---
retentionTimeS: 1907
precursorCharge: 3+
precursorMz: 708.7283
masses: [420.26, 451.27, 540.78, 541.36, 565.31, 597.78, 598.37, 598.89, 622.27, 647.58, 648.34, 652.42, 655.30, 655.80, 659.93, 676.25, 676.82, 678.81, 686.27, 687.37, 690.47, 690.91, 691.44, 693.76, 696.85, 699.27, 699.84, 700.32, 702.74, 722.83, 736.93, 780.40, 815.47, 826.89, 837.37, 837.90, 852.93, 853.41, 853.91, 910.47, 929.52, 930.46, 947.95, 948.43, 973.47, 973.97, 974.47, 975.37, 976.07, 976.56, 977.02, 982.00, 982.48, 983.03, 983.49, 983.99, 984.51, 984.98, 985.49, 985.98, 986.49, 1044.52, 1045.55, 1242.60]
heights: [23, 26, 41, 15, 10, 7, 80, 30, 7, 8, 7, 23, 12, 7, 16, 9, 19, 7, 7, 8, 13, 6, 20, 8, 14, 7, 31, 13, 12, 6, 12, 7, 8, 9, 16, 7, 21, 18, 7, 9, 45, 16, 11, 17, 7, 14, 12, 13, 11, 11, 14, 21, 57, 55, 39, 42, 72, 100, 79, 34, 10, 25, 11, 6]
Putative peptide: [TMTpro]-DIK[TMTpro]DDNYSNK[TMTpro]
Confidence: 99%
Next best: none in contention
Molecular formula: C74[13C]21H153N17[15N]6O30; Matched intensity: 29%; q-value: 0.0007; Protein: Mitochondrial ribonuclease P catalytic subunit (PRORP, O15091); Species: Homo sapiens; Measured neutral mass: 2123.163 Da
Peak assignments: 420.26 [b1] | 451.27 [y1] | 540.78 [b4^2] | 565.31 [y2] | 598.37 [b5^2] | 652.42 [y3] | 655.30 [b6^2] | 702.74 [precursor-H2O^3] | 736.93 [b7^2] | 780.40 [b8^2] | 815.47 [y4] | 837.37 [b9^2] | 852.93 [y9^2] | 929.52 [y5] | 930.46 [y5 iso1] | 1044.52 [y6] | 1045.55 [y6 iso1]

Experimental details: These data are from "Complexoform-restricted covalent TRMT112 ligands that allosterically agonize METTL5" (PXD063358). The sample was taken from Homo sapiens. Ramos cells treated with competitors (50 µM, 3 h) then alkyne probes (10 µM, 1 h); lysate click-conjugated to biotin-azide, streptavidin-enriched, on-bead trypsin digest, TMT labelled, fractionated; C18 nanoLC, Orbitrap MS3-based TMT quantification. Sample details: strain: Ramos; material: cells; extract: streptavidin enrichment of probe-labelled proteins (protein-directed ABPP); method: TMT multiplex, MS3, Orbitrap; multiplexed conditions: DMSO or competitors FWG-1A, FWG-1B, FWG-2A, FWG-2B (50 µM, 3 h) followed by alkyne probes FWG-3A, FWG-3B, FWG-4A, FWG-4B (10 µM, 1 h); fraction: 06. Enzyme used for proteolysis: trypsin. The data were collected using CID fragmentation. Expect fragment mass errors of up to 0.5 m/z.